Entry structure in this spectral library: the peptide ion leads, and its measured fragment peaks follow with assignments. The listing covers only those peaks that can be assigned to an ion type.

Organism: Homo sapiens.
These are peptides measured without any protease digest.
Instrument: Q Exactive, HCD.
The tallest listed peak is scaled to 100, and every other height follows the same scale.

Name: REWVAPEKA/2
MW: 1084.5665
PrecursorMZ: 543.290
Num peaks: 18
84.05 11 E-H2O immonium
84.08 39 K-NH3 immonium
102.06 20 E immonium
201.12 16 y2-NH3
218.15 39 y2
258.15 5 y5++
286.15 6 b2
337.19 10 internal PEK-H2O
355.20 30 internal PEK
426.24 8 y4-H2O
444.24 26 y4
515.28 11 y5
571.30 22 b4
614.34 14 a5
642.33 100 b5
840.44 21 a7
851.41 5 b7-NH3
868.43 87 b7
Estimated confidence: 0.98